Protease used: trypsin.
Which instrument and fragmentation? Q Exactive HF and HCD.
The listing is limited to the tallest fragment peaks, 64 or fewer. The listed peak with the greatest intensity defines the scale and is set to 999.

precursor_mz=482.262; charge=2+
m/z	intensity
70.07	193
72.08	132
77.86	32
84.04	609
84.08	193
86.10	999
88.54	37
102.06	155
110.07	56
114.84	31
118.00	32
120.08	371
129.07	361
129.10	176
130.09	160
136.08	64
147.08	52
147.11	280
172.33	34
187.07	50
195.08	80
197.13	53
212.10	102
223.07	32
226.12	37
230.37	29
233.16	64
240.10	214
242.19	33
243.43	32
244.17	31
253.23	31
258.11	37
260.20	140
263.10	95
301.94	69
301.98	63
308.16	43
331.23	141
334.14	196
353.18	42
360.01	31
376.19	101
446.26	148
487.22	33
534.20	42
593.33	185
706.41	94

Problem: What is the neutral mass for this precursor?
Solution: 962.509 Da, i.e. (m/z − 1.00728) × 2.

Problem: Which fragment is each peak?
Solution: 84.04 is immonium E-H2O, 84.08 is immonium K-NH3, 86.10 is immonium L/I, 102.06 is a1, 120.08 is immonium F, 129.10 is y1-H2O, 130.09 is y1-NH3, 147.11 is y1, 187.07 is DA internal, 240.10 is b2-H2O, 242.19 is y2-H2O, 258.11 is b2, 260.20 is y2, 263.10 is FD internal, 331.23 is y3, 334.14 is FDA internal, 353.18 is b3-H2O, 376.19 is LFD internal, 446.26 is y4, 593.33 is y5, 706.41 is y6

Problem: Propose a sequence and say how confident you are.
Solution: EQLFDALK (confidence 99%)

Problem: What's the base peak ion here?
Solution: m/z 86.10 is assigned as immonium L/I, that is, the immonium ion of leucine or isoleucine.